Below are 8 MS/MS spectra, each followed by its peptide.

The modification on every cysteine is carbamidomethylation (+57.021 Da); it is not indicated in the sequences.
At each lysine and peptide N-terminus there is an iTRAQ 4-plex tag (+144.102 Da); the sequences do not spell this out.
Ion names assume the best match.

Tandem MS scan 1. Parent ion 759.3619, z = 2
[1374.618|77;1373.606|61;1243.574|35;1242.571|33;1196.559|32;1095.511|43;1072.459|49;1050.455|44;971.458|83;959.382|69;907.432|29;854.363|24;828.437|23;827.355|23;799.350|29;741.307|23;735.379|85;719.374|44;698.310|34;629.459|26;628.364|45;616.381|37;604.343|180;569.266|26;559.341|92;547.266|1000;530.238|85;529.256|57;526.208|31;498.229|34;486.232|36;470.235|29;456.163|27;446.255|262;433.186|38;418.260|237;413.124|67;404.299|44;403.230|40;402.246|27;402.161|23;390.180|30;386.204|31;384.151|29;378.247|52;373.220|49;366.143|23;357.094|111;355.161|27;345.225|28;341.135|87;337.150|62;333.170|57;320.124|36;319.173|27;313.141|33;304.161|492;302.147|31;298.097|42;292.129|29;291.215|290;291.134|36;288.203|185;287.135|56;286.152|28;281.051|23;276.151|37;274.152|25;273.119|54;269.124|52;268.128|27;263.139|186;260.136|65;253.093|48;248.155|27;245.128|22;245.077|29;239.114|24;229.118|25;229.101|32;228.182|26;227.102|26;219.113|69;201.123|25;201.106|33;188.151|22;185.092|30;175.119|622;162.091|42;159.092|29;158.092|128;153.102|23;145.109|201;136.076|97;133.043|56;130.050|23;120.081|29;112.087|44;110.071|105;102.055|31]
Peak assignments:
y1 +R	175.12
y3 +GS	319.17
y5 +PM	547.27
y7 +HD	799.35
y8 +C	959.38
y9 +L	1072.46
y11 +GL	1242.57
b1 +M	276.15
b2 +G	333.17
b3 +L	446.26
b4 +L	559.34
b5 +C	719.37
b7 +HD	971.46
b7^2	486.23
y1-17	158.09
y2-17	245.13
y3-17	302.15
y4-17	433.19
y5-18	529.26
y5-17	530.24
a1	248.16
a3	418.26
int PM-28	201.11
int PM	229.10
int HD	253.09
int CH	298.10
int CHD	413.12
int LCHD	526.21
imm(H)	110.07
imm(R-17)	112.09
imm(C(cam))	133.04
intact tag	145.11
y11 13C	1243.57
Likeliest peptide: MGLLCHDPMGSR [99%]
Neutral mass: 1516.709 Da

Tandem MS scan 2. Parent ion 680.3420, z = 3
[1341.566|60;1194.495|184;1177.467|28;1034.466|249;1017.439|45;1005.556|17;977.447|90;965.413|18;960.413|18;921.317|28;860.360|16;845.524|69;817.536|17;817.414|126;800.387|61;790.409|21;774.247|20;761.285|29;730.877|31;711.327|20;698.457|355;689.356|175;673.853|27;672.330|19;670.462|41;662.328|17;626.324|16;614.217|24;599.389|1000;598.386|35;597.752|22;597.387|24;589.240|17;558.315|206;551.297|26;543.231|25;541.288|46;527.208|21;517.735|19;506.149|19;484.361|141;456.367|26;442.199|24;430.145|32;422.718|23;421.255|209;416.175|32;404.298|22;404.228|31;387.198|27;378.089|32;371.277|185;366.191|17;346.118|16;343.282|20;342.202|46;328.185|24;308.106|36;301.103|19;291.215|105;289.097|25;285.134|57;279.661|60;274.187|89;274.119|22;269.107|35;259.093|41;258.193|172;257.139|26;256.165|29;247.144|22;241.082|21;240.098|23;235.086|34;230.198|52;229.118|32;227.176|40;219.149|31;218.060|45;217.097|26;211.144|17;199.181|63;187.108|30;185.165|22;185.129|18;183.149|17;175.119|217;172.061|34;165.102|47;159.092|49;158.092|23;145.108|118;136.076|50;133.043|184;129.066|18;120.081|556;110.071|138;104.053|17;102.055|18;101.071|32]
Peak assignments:
y1 +R	175.12
y2 +V	274.19
y3 +F	421.26
y4 +H	558.32
y4^2	279.66
y5 +M	689.36
y6 +Q	817.41
y7 +C	977.45
y8 +G	1034.47
y8^2	517.74
y9 +C	1194.50
y9^2	597.75
y10 +F	1341.57
b1 +L	258.19
b2 +I	371.28
b3 +L	484.36
b4 +D	599.39
b5 +V	698.46
b6 +F	845.52
b7 +C	1005.56
y1-17	158.09
y3-17	404.23
y4-17	541.29
y5-17	672.33
y6-17	800.39
y7-17	960.41
y8-17	1017.44
y9-17	1177.47
y9-17^2	589.24
a1	230.20
a2	343.28
a3	456.37
a5	670.46
a6	817.54
int IL-28	199.18
int CG	218.06
int VF-28	219.15
int IL	227.18
int LD	229.12
int VF	247.14
int HF-28	257.14
int MH	269.11
int HF	285.13
int CQ	289.10
int FC	308.11
int LDV	328.19
int ILD	342.20
int GCQ	346.12
int CGC	378.09
int MHF	416.18
int CGCQ	506.15
imm(Q)	101.07
imm(M)	104.05
imm(H)	110.07
imm(F)	120.08
imm(C(cam))	133.04
intact tag	145.11
Likeliest peptide: LILDVFCGCQMHFVR [99%]
Neutral mass: 2038.004 Da

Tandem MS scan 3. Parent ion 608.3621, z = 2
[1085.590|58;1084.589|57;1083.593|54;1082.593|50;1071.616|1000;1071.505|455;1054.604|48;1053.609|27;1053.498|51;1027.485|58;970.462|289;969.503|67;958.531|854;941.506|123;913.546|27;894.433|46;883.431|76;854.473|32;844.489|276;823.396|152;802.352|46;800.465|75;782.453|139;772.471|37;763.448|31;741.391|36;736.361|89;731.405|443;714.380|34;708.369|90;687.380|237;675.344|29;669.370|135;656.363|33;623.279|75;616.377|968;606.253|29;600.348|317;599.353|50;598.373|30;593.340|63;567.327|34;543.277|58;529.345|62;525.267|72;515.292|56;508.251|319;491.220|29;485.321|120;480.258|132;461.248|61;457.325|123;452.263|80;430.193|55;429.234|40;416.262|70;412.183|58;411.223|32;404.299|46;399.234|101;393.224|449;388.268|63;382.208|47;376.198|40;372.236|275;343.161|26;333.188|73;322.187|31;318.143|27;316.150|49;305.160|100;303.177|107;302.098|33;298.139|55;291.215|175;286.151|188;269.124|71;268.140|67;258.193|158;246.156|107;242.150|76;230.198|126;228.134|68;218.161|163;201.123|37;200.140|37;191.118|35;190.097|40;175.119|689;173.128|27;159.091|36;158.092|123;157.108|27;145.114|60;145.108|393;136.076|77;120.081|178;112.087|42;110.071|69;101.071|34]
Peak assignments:
y1 +R	175.12
y2 +Q	303.18
y3 +I	416.26
y4 +I	529.35
y5 +S	616.38
y6 +D	731.41
y7 +I	844.49
y8 +N	958.53
b1 +L	258.19
b2 +N	372.24
b3 +I	485.32
b4 +D	600.35
b5 +S	687.38
b6 +I	800.47
b7 +I	913.55
y1-18	157.11
y1-17	158.09
y2-17	286.15
y3-17	399.23
y5-18	598.37
y6-17	714.38
y8-17	941.51
b5-18	669.37
b6-18	782.45
a1	230.20
a3	457.33
a6	772.47
parent-18^2	599.35
int SI-28	173.13
int NI-28	200.14
int SI	201.12
int NI	228.13
int IQ	242.15
int IDS-18	298.14
int IDS	316.15
int NID	343.16
int IDSI	429.23
int NIDS	430.19
imm(Q)	101.07
imm(R-17)	112.09
intact tag	145.11
Likeliest peptide: LNIDSIIQR [99%]
Neutral mass: 1214.710 Da

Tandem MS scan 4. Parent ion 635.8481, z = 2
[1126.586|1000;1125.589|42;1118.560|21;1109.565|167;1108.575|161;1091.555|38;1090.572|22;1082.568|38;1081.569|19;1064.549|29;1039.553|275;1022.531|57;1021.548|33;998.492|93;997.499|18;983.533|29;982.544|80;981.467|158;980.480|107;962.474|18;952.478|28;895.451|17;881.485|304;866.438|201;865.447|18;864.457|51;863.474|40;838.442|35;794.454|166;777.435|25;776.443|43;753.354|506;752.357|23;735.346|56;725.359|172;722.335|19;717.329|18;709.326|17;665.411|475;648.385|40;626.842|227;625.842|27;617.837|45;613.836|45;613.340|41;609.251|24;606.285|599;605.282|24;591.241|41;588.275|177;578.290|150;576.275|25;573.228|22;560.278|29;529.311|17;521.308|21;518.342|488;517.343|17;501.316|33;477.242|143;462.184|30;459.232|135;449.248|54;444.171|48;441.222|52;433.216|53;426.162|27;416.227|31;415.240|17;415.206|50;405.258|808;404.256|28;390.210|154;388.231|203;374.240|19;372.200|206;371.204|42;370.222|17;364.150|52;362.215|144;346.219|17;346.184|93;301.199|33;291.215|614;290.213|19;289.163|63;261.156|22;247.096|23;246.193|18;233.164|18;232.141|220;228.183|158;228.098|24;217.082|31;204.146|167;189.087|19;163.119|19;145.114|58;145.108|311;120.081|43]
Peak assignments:
y1 +K	291.22
y2 +N	405.26
y3 +L	518.34
y4 +F	665.41
y5 +E	794.45
y6 +S	881.49
y8 +GT	1039.55
b1 +S	232.14
b2 +G	289.16
b3 +T	390.21
b4 +S	477.24
b5 +E	606.29
b6 +F	753.35
b7 +L	866.44
b8 +N	980.48
y2-17	388.23
y3-17	501.32
y4-17	648.39
y5-18	776.44
y6-18	863.47
y6-17	864.46
y8-18	1021.55
y8-17	1022.53
b3-18	372.20
b4-18	459.23
b5-18	588.28
b6-18	735.35
b8-18	962.47
a1	204.15
a3	362.22
a4	449.25
a5	578.29
a6	725.36
a7	838.44
parent-18^2	626.84
int TS	189.09
int SE	217.08
int SEF	364.15
imm(F)	120.08
intact tag	145.11
Likeliest peptide: SGTSEFLNK [99%]
Neutral mass: 1269.682 Da

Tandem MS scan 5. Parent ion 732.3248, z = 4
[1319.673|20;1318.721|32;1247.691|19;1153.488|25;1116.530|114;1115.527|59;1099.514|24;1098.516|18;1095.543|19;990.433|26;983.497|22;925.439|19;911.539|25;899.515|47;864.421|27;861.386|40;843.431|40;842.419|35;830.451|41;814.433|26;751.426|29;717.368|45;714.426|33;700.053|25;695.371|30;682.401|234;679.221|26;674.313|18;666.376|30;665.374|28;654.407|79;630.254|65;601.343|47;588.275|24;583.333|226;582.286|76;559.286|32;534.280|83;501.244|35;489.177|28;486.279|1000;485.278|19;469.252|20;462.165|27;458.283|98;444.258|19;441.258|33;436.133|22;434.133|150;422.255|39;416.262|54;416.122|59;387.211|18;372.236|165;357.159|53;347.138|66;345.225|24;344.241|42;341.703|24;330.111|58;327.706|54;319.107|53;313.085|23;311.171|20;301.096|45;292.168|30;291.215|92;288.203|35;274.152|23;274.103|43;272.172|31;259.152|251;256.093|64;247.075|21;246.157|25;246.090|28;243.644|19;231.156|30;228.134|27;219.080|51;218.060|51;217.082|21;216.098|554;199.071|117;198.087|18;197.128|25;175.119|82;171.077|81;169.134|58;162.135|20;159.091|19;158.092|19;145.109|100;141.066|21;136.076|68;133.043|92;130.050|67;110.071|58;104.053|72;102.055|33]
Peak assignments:
y1 +K	291.22
y2 +M	422.26
y3 +C	582.29
y4 +L	695.37
b1 +N	259.15
b2 +L	372.24
b3 +N	486.28
b4 +P	583.33
b5 +V	682.40
b9	1115.53
b3-17	469.25
b5-17	665.37
a1	231.16
a2	344.24
a3	458.28
a5	654.41
int PV-28	169.13
int PV	197.13
int NT-18	198.09
int TD-18	199.07
int NT	216.10
int TD	217.08
int CG	218.06
int LN	228.13
int GTD-18	256.09
int GTD	274.10
int CGT-18	301.10
int NPV	311.17
int CGT	319.11
int PVC	357.16
int CGTD	434.13
int PVCGTD	630.25
imm(E)	102.06
imm(M)	104.05
imm(C(cam))	133.04
imm(Y)	136.08
intact tag	145.11
Likeliest peptide: NLNPVCGTDM[Oxidation]NTYSNECTLCMK [99%]
Neutral mass: 2925.270 Da

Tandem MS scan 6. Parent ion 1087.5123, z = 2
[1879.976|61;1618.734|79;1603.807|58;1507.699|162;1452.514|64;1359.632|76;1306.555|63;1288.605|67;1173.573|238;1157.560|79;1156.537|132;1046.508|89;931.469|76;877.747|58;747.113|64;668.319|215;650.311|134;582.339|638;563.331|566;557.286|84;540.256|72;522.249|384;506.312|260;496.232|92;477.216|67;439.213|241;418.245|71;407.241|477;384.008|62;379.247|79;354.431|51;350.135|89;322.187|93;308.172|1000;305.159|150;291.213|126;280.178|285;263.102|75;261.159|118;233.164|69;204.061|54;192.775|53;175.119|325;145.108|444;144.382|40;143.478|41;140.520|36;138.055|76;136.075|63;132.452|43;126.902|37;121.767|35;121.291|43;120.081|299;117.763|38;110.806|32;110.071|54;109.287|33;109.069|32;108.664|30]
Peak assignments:
y1 +R	175.12
y2 +F	322.19
y4 +FL	582.34
y7 +FSD	931.47
y9 +QN	1173.57
y10 +D	1288.61
y11 +A	1359.63
b1 +Y	308.17
b2 +M	439.21
b3 +T	540.26
b4 +Q	668.32
y2-17	305.16
y3-17	418.25
y9-17	1156.54
b3-18	522.25
b4-18	650.31
a1	280.18
int FL-28	233.16
int FL	261.16
int DF	263.10
int FSD	350.14
imm(F)	120.08
imm(Y)	136.08
intact tag	145.11
Likeliest peptide: YMTQFADQNFSDFLFR [99%]
Neutral mass: 2173.010 Da

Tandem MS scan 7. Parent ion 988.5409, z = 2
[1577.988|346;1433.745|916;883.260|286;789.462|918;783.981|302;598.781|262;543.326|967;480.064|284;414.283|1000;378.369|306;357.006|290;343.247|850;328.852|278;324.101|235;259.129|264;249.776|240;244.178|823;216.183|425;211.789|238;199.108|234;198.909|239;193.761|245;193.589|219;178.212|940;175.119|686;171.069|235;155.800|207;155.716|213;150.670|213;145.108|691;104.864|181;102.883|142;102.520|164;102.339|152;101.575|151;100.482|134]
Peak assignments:
y1 +R	175.12
y7	789.46
b1 +V	244.18
b2 +V	343.25
b3 +A	414.28
b4 +E	543.33
b12	1433.75
a1	216.18
int PT	199.11
intact tag	145.11
Likeliest peptide: VVAEPTSLMDVFPTVAR [90%]
Neutral mass: 1975.067 Da

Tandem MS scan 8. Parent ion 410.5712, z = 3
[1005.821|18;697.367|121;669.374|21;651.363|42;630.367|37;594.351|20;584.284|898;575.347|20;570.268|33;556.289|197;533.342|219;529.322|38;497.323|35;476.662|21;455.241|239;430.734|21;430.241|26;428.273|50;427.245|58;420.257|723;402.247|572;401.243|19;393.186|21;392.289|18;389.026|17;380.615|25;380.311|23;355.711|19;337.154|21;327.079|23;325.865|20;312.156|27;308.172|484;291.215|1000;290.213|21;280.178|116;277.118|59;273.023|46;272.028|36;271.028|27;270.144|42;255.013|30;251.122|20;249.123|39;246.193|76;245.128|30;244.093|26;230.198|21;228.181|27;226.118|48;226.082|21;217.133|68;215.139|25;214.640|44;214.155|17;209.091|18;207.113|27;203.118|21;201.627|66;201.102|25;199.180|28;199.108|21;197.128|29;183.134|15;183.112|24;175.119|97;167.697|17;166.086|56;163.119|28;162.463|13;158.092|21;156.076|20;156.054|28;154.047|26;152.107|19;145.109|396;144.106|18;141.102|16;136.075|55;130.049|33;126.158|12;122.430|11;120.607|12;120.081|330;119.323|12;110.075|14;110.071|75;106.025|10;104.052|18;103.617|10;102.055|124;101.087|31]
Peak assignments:
y1 +K	291.22
y2 +E	420.26
y3 +L	533.34
b1 +Y	308.17
b2 +F	455.24
b3 +E	584.28
b4 +L	697.37
y2-18	402.25
y2-18^2	201.63
a1	280.18
a2	427.25
a3	556.29
a4	669.37
int FE-28	249.12
int FE	277.12
imm(E)	102.06
imm(F)	120.08
imm(Y)	136.08
intact tag	145.11
Likeliest peptide: YFELLEK [85%]; else YFEILEK [10%]
Leucine and isoleucine cannot be told apart here.
Neutral mass: 1228.692 Da

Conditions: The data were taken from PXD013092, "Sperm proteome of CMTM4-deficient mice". Taxonomy: Mus musculus. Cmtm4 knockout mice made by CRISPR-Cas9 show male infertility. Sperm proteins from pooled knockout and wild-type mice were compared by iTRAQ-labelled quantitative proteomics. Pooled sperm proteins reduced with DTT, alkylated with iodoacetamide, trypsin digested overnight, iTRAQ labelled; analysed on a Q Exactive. Proteolysis: trypsin. Note that the instrument was Q Exactive.